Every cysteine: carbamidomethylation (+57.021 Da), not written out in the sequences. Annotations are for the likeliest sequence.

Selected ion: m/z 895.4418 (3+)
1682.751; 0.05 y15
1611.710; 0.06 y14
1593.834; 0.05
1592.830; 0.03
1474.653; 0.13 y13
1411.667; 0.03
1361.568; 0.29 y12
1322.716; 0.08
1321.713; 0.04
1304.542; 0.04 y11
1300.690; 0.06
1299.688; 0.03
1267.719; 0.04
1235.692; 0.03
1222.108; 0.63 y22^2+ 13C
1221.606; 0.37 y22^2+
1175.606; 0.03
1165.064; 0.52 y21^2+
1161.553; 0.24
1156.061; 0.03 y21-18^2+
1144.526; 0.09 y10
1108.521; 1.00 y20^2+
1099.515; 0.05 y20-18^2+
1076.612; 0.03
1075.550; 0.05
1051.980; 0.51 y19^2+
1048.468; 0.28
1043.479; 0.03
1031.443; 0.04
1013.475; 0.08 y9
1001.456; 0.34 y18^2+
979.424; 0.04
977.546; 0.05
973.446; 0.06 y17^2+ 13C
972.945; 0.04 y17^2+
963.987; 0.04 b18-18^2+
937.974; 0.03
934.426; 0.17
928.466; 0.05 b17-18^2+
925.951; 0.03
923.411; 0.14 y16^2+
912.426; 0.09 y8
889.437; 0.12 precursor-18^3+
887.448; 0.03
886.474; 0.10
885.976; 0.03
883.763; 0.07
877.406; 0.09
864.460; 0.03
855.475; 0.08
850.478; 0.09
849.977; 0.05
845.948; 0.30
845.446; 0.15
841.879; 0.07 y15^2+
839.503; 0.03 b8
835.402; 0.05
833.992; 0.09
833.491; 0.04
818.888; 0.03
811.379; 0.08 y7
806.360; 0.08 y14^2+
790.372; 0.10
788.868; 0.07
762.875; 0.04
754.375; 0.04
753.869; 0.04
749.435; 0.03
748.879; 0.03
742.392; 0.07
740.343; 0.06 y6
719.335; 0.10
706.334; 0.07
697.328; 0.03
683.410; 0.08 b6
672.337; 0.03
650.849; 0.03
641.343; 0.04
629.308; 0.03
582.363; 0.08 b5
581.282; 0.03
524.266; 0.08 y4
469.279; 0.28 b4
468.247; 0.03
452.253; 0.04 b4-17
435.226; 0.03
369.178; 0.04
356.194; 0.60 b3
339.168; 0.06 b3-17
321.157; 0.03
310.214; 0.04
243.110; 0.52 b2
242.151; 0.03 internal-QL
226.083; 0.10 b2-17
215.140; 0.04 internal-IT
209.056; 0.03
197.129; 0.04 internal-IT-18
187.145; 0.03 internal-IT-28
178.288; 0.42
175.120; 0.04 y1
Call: NQLIITGVYAHIGCMTTATDAFMR
P(correct): 99%
Monoisotopic mass: 2683.2920 Da
Precursor error: +4.3 ppm
Matched intensity: 64%
Bonds covered: 19 of 23
From protein: Enterobactin synthase component B (entB, P0ADI5)
Order taken from the database: N1-Q2, T19-D20, A21-M23
Probably mixed in: IEKDWYTLM[+15.9949]NTIINGSASEADAAR (3+, m/z 895.77): b5 672.337, y7 719.335, y8 790.372, b6 835.402, y9 877.406, y10 934.426, y11 1048.468, y12 1161.553, b11 1411.667

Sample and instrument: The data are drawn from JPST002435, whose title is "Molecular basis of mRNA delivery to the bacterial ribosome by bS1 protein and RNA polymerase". Species of origin: Escherichia coli. The sample: fraction: peptide SEC fraction 8. Digestion enzyme: trypsin. Instrument used: Orbitrap Fusion Lumos. Fragmentation used: HCD.